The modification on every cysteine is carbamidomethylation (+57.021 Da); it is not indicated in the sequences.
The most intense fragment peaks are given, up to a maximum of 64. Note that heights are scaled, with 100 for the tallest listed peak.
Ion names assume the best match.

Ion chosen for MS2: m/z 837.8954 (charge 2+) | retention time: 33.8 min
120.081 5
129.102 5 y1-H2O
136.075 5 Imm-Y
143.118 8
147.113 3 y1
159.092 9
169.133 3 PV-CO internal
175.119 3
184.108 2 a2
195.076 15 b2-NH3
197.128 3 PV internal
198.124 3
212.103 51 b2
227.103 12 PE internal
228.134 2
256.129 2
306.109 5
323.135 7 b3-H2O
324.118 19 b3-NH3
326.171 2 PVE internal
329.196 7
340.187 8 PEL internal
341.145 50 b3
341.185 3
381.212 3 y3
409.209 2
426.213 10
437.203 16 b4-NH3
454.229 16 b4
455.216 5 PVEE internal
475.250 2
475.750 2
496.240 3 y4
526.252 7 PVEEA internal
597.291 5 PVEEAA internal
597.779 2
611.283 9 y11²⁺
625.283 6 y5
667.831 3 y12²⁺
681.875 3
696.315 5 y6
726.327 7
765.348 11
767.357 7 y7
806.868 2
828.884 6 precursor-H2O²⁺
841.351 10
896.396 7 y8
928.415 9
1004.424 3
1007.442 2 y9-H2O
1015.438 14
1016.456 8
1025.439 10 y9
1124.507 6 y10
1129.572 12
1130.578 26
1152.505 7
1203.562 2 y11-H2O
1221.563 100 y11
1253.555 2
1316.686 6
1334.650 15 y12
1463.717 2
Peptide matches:
1. NPELPVEEAAEDYAK | firm, 99%
Modified residues: none; Elemental formula: C73H111N17O28; Theoretical neutral mass: 1673.7784 Da; Share of listed intensity explained: 69%; From protein: 6-phosphogluconolactonase (PGLS, O95336); Position in protein: 114-128; Neutral mass: 1673.776 Da; Residues the ladder does not order: N1-P2, Y13-A14

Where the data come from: The sample is from Homo sapiens. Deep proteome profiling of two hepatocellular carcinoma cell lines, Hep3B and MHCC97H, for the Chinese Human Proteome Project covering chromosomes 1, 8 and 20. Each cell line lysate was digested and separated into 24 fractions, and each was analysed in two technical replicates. Sample conditions: run type: fraction series; strain: Hep3B; material: cells; health: hepatocellular carcinoma; method: Q Exactive, data-dependent LC-MS/MS; fraction: fraction 16. Frag. method: HCD.